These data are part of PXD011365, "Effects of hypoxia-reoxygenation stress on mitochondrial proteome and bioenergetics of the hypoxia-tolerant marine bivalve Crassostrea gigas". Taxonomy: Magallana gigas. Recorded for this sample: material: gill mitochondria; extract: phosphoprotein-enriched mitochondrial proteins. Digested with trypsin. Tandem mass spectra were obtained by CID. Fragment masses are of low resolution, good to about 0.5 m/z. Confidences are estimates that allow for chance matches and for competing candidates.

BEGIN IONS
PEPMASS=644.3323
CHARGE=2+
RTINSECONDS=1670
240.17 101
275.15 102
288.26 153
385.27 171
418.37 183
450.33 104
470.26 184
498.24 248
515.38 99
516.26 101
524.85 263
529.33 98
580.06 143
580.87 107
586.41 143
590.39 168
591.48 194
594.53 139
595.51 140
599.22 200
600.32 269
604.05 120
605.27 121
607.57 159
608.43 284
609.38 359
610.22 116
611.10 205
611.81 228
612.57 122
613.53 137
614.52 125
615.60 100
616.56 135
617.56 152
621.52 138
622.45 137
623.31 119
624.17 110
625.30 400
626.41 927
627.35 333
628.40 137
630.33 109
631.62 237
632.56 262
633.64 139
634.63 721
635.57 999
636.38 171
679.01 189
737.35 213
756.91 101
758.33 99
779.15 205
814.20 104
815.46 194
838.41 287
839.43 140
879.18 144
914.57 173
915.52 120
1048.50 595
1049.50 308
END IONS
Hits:
- (pyro)-QKPITFEQGEK, 90%
Modifications: cyclisation to pyroglutamate on the N-terminus; Theoretical neutral mass: 1286.6507 Da; Error: -0.5 ppm; Cleavages seen: 4 of 10; Measured neutral mass: 1286.650 Da; Residues whose order the peaks leave open: Q1-K2, P3-I4, E7-K11
Marked peaks:
240.17	b2
450.33	b4
524.85	y9^2+
590.39	y5
635.57	precursor-H2O^2+
737.35	y6
838.41	y7
839.43	y7 13C
1048.50	y9
1049.50	y9 13C